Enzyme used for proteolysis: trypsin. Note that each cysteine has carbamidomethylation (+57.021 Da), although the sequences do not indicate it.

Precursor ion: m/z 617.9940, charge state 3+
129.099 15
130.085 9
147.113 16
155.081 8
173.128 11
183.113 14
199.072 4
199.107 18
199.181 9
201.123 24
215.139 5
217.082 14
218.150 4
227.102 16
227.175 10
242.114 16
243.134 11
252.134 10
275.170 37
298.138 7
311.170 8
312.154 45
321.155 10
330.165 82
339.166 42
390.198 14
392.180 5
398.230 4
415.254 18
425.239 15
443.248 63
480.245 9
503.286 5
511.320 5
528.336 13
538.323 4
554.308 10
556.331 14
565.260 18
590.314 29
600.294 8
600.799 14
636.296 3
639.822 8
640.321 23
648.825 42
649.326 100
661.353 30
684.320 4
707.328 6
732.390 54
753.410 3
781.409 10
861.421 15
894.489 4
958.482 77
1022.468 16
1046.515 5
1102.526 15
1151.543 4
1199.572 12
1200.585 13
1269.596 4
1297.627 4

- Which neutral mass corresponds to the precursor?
  The expression (m/z − 1.00728) × 3 evaluates to 1850.960 Da.

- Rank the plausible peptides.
  LSELIPPGSPEAASLDGAK
Confidence in the match: almost certain
Competing matches: none

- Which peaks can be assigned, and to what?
  330.17 b3 | 958.48 y10 | 443.25 b4 | 732.39 y8 | 312.15 b3-18 | 339.17 internal PPGS | 648.83 y14^2 | 275.17 y3 | 661.35 y7 | 590.31 y6 | 201.12 b2 | 640.32 y14-17^2 | 415.25 a4 | 565.26 internal PPGSPE | 199.11 internal PE-28 | 227.10 internal PE | 147.11 y1 | 242.11 internal PGS | 1102.53 y12 | 861.42 y9 | 425.24 b4-18 | 390.20 y4 | 217.08 internal SE | 556.33 b5 | 183.11 b2-18 | 528.34 a5 | 1200.59 y13 13C | 1199.57 y13 | 173.13 a2 | 243.13 internal EL | 252.13 internal PPG | 227.18 internal LI | 130.09 y1-17 | 199.18 internal LI-28 | 155.08 internal PG | 600.29 y13^2 | 639.82 y14-18^2 | 298.14 internal PEA | 215.14 internal EL-28 | 503.29 y5 | 894.49 b9 | 218.15 y2 | 538.32 b5-18 | 199.07 internal SE-18

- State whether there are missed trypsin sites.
  No site was missed.

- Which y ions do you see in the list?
  y1, y2, y3, y4, y5, y6, y7, y8, y9, y10, y12, y13 and y14.

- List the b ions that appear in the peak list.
  b2, b3, b4, b5 and b9.

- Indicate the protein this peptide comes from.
  Lon protease homolog, mitochondrial (PIM1, A0A8S9A5D7), residues 263 to 281.